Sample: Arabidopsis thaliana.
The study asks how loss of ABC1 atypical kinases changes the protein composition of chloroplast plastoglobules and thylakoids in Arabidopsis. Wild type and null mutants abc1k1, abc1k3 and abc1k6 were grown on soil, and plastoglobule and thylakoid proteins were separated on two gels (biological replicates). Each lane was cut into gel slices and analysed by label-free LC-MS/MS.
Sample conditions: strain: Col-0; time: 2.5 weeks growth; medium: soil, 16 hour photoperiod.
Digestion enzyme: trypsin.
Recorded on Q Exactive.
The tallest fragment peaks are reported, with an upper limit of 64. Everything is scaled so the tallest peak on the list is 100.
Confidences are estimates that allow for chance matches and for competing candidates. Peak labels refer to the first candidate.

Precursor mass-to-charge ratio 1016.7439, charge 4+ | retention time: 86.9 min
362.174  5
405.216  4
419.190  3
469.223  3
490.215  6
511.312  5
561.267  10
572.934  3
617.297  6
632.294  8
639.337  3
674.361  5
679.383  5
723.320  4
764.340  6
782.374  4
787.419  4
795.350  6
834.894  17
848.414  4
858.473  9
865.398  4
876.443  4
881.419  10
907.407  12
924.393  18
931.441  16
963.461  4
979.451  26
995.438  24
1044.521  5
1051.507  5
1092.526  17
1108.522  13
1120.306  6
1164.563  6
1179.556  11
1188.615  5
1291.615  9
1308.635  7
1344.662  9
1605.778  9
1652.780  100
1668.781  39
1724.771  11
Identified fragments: 632.294 is y4+ | 795.350 is y5+ | 924.393 is y6+ | 995.438 is y7+ | 1108.522 is y8+ | 1179.556 is y9+ | 1668.781 is y14+ | 834.894 is y14++ | 1164.563 is b11+ | 931.441 is y7-CH4SO+ | 1044.521 is y8-CH4SO+ | 1344.662 is y12-CH4SO+ | 362.174 is internal PYT | 405.216 is internal LQY | 561.267 is internal PYTGAA
Candidate: GAMEYTIVVAETADSPATLQYLAPYTGAALAEYFM[Oxidation]YR - 90%
Modifications: oxidation on M35
Precursor error: +4.8 ppm
Share of listed intensity explained: 39%
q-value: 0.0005
Residues the ladder does not order: G1-E11, T12-A23, P24-A28, F34-R37